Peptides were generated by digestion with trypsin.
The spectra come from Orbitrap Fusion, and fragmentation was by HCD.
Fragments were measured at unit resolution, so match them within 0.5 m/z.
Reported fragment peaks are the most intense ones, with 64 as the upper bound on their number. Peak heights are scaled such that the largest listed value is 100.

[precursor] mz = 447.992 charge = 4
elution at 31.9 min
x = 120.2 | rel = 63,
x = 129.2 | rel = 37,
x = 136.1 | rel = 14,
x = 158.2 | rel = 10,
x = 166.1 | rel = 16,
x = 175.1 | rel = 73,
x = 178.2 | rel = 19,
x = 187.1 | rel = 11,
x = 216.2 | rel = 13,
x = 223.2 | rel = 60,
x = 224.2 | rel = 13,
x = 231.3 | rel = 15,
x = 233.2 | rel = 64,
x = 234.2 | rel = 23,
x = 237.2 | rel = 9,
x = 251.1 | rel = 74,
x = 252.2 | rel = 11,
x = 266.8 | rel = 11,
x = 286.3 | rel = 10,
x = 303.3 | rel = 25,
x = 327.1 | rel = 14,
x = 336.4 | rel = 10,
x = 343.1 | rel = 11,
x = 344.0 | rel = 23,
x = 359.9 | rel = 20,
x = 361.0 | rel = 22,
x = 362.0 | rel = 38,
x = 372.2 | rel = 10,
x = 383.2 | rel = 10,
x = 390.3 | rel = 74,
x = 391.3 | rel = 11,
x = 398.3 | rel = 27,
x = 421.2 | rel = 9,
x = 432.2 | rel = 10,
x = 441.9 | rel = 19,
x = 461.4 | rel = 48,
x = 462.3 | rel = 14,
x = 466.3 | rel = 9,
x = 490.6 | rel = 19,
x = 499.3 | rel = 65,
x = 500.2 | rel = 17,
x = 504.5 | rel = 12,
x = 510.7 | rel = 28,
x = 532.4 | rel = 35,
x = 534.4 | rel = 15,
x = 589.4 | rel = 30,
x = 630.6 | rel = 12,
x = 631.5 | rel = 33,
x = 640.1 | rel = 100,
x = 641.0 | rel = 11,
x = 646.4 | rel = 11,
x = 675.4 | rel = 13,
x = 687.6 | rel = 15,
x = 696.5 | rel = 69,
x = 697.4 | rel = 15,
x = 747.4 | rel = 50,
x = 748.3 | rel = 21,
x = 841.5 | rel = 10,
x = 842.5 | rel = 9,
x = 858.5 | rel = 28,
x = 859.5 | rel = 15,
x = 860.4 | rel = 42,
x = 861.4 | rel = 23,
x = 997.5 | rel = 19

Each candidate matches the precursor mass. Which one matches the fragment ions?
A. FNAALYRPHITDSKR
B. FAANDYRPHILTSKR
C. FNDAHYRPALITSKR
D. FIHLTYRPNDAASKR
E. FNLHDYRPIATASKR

Best fit: D
Match counts for b and y ions: 6 for A, 5 for B, 4 for C, 18 for D and 6 for E.

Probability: 99%
Peaks accounted for: 120.2 [imm. F]; 136.1 [imm. Y]; 158.2 [y1-NH3]; 175.1 [y1]; 231.3 [y4(2+)]; 233.2 [a2]; 266.8 [y5(2+)]; 303.3 [y2]; 372.2 [y3-H2O or y7-H2O(2+)]; 390.3 [y3]; 391.3 [y3 M+1]; 398.3 [b3]; 461.4 [y4]; 462.3 [y4 M+1]; 466.3 [b7(2+)]; 532.4 [y5]; 589.4 [y10(2+)]; 640.1 [y11(2+)]; 696.5 [y12(2+)]; 841.5 [y8-NH3]; 858.5 [y8]; 859.5 [y8 M+1]